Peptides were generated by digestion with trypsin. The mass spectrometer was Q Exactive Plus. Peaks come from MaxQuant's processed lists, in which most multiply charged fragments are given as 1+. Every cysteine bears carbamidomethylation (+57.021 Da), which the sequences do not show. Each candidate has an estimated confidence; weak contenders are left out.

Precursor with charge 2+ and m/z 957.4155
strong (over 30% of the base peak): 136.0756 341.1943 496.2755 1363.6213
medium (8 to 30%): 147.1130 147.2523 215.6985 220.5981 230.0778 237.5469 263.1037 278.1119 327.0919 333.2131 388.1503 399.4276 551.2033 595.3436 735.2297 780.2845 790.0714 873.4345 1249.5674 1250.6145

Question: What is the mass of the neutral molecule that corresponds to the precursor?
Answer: 1912.816 Da, from (m/z − 1.00728) × 2.

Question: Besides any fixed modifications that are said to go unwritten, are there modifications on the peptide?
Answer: Yes. Modification(s): cyclisation to pyroglutamate on the N-terminus.

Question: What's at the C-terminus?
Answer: Lysine (K)

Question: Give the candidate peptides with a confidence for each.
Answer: (pyro)-QEFYNDFNDYVYSVK (0.99)

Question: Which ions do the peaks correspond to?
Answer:
136.0756,Y immonium
147.1130,y1
230.0778,int. ND
263.1037,int. DF
278.1119,int. YN
333.2131,y3
388.1503,b3
496.2755,y4
595.3436,y5
780.2845,b6
873.4345,y7
1249.5674,y10
1363.6213,y11

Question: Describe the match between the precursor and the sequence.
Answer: Calculation gives m/z 957.4151, hence an error of +0.5 ppm.

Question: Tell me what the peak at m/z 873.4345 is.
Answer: m/z 873.4345 corresponds to y7, i.e. the last 7 residues (DYVYSVK), charge 1+.

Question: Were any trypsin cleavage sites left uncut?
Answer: Missed cleavages: none.